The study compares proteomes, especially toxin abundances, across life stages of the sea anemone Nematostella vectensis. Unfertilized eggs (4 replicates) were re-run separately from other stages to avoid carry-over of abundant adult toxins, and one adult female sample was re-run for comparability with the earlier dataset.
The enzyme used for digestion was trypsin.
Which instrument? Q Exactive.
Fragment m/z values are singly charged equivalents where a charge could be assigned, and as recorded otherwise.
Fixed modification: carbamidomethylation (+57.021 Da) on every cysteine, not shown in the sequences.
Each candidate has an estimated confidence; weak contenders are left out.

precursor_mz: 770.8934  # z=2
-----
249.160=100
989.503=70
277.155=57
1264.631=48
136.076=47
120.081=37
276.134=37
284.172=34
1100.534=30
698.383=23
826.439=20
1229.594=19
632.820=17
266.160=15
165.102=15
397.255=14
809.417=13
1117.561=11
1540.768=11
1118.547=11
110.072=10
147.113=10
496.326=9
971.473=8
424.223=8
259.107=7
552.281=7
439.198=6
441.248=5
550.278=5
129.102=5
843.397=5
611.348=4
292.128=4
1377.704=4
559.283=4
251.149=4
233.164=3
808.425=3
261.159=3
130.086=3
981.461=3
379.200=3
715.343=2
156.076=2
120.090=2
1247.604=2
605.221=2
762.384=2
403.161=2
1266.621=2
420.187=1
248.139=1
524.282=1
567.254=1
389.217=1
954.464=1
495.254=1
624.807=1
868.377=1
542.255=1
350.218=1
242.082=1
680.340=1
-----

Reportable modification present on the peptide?
No.

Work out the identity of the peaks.
y1	147.113
y2	284.172
y3	397.255
y4	496.326
y5	611.348
y6	698.383
y7	826.439
y8	989.503
y8++	495.254
y9	1117.561
y9++	559.283
y10	1264.631
y10++	632.820
y11	1377.704
b2	277.155
b3	424.223
b4	552.281
b5	715.343
b6	843.397
y1-H2O	129.102
y1-NH3	130.086
y2-H2O	266.160
y7-H2O	808.425
y7-NH3	809.417
y9-NH3	1100.534
y9-H2O++	550.278
y10-NH3	1247.604
a2	249.160
a4	524.282
prec-NH3++	762.384
prec	1540.768
internal IF-CO	233.164
internal FQ-CO	248.139
internal IH	251.149
internal IF	261.159
internal FQ	276.134
internal QY	292.128
internal VIH	350.218
internal IFQ	389.217
internal QYQ	420.187
internal FQY	439.198
internal FQYQ	567.254
imm(H)	110.072
imm(F)	120.081
imm(Y)	136.076

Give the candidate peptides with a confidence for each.
YIFQYQSDVIHK (firm)

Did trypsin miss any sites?
Zero missed sites.

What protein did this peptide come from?
Vitellogenin (NEMVEDRAFT_v1g205229, A7S177), residues 22 to 33.

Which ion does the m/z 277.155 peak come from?
m/z 277.155 is labelled b2, which refers to the first 2 residues (YI), charge 1+.